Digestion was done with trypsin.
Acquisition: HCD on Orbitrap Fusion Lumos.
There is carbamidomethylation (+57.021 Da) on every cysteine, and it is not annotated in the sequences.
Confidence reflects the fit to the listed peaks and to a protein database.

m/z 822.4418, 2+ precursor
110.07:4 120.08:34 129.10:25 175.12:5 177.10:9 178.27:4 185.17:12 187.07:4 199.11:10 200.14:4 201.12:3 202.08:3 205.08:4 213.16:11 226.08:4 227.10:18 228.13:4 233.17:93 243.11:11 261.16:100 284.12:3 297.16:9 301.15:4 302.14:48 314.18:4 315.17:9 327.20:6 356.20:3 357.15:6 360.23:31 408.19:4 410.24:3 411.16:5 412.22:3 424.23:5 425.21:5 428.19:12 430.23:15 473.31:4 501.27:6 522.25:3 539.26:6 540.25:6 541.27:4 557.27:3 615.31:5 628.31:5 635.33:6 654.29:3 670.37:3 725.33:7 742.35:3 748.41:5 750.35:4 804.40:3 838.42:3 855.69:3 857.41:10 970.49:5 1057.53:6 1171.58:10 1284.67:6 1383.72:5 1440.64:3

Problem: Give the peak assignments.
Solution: 120.08 [imm F], 185.17 [internal-IV-CO], 187.07 [y2-H2O], 199.11 [internal-PE-CO], 200.14 [internal-AK], 201.12 [internal-SL], 202.08 [internal-NS], 205.08 [y2], 213.16 [internal-IV], 227.10 [internal-PE], 228.13 [internal-LN], 233.17 [a2], 243.11 [internal-NQ], 261.16 [b2], 284.12 [y3-H2O], 297.16 [internal-LNS-H2O], 302.14 [y3], 314.18 [internal-NAK], 315.17 [internal-LNS], 327.20 [internal-VLN], 357.15 [internal-NQN], 360.23 [b3], 412.22 [y4-H2O], 428.19 [internal-NQNA], 430.23 [y4], 473.31 [b4], 501.27 [y5], 615.31 [y6], 857.41 [y8], 970.49 [y9], 1057.53 [y10], 1171.58 [y11], 1284.67 [y12], 1383.72 [y13]

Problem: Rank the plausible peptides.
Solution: FIVLNSLNQNAKPEG [99%]

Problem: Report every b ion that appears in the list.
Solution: b2, b3 and b4.

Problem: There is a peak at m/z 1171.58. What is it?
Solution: The m/z 1171.58 peak is y11, meaning the last 11 residues (NSLNQNAKPEG), charge 1+.

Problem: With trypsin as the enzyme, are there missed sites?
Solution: No missed cleavages.